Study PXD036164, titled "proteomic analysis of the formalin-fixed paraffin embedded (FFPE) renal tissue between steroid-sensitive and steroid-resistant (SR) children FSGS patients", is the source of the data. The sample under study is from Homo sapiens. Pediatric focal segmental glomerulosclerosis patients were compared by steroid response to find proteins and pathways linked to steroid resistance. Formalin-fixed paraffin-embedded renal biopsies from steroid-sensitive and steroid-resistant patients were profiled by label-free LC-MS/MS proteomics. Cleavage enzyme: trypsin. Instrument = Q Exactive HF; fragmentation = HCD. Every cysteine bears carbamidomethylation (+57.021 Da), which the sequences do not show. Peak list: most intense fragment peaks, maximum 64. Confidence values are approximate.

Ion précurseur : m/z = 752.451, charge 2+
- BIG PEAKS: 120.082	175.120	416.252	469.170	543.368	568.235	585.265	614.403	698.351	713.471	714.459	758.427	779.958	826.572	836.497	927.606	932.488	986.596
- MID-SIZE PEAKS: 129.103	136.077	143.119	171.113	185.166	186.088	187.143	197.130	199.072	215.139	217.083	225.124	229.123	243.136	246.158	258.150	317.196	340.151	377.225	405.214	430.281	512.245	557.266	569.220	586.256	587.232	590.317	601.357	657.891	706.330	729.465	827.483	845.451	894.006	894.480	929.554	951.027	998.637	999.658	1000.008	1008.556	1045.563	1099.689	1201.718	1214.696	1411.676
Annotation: [(416.252, "y4"), (729.465, "y7 +SLL"), (929.554, "y9 +SL"), (986.596, "y10 +G"), (1099.689, "y11 +L"), (171.113, "b2 +IG"), (405.214, "b4 +SF"), (129.103, "y1-H2O"), (143.119, "a2"), (120.082, "imm. F")]
Match: IGSFLGSLSLLPATK - strong, 85%
Mods: none | Molecular formula: C70H118N16O20 | Calculated mass: 1502.8708 Da | Explained intensity: 15% | Bonds covered: 6 of 14 | Source protein: Acetyl-CoA acetyltransferase, mitochondrial (ACAT1, P24752) | Position in protein: 52-66 | Species: Homo sapiens | Neutral mass: 1502.887 Da | Order not shown by the fragments: I1-G2, S3-F4, S7-L8, S9-L11, P12-K15